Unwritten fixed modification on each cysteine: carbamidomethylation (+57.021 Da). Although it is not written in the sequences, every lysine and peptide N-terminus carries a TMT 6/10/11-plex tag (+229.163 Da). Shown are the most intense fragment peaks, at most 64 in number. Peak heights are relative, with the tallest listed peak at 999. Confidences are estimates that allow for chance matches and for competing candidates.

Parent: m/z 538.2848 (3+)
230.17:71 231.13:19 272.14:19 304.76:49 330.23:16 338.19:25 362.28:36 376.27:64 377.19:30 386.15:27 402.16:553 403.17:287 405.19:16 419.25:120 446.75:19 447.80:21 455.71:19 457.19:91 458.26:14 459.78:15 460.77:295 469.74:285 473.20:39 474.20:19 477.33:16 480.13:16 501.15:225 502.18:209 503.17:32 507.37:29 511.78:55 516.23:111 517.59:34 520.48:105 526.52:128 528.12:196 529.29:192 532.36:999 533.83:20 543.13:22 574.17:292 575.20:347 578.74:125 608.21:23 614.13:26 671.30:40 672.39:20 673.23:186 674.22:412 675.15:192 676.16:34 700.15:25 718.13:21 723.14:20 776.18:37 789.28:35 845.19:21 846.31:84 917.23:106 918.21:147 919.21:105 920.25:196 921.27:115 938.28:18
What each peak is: 386.15: y3 +NPR, 457.19: y4 +A, 528.12: y5 +A, 338.19: y6^2 +F, 776.18: y7 +T, 608.21: b3 +HLQ, 304.76: b3^2, 362.28: b4^2 +D, 419.25: b5^2 +N, 469.74: b6^2 +T, 543.13: b7^2 +F, 578.74: b8^2 +A, 614.13: b9^2 +A, 671.30: b10^2 +N, 460.77: b6-H2O^2, 532.36: precursor-H2O^3, 458.26: y4 iso1
Best hit: HLQDNTFAANPR (0.99)
Elemental formula: C67[13C]4H110N21[15N]O21 | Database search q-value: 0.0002 | From protein: Nuclear pore complex protein Nup85 (Nup85, Q8R480) | Taxon: Mus musculus | Measured neutral mass: 1611.833 Da | Stretches of unproven order: H1-Q3, P11-R12

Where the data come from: In terms of species, the sample is from Mus musculus. The peptides result from digestion with trypsin. Note that fragmentation was by CID. Fragment tolerance: 0.5 m/z.